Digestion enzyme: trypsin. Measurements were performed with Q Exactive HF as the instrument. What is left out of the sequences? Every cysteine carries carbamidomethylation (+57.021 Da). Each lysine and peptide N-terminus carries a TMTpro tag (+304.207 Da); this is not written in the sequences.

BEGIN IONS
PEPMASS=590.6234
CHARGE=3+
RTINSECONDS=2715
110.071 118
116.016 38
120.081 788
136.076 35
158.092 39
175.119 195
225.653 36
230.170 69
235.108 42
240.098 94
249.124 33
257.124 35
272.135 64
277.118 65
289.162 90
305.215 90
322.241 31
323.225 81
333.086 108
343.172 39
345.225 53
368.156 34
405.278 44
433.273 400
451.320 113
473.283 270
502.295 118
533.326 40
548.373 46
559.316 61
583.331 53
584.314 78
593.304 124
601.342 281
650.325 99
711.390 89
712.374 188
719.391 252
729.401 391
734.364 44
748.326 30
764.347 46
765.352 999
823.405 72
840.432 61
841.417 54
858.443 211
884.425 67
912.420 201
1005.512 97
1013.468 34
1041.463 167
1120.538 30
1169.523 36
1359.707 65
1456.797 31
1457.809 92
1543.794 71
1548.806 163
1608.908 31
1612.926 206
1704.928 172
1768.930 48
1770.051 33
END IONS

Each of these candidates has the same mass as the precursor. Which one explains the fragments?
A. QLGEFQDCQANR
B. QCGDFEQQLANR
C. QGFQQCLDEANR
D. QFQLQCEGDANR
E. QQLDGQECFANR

Candidate B: QCGDFEQQLANR. Ion types: b and y; matched: 3 for A, 15 for B, 3 for C, 3 for D and 3 for E.

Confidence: firm, 99%
Fragment assignments:
175.119 → y1
289.162 → y2
473.283 → y4
601.342 → y5
729.401 → y6
858.443 → y7
1005.512 → y8
1120.538 → y9
433.273 → b1
593.304 → b2
650.325 → b3
765.352 → b4
912.420 → b5
1041.463 → b6
1169.523 → b7
158.092 → y1-NH3
272.135 → y2-NH3
343.172 → y3-NH3
584.314 → y5-NH3
712.374 → y6-NH3
840.432 → y7-H2O
841.417 → y7-NH3
748.326 → b4-NH3
405.278 → a1
884.425 → a5
1013.468 → a6
249.124 → internal FE-CO
257.124 → internal QQ
277.118 → internal FE
333.086 → internal CGD
120.081 → Imm-F
305.215 → whole tag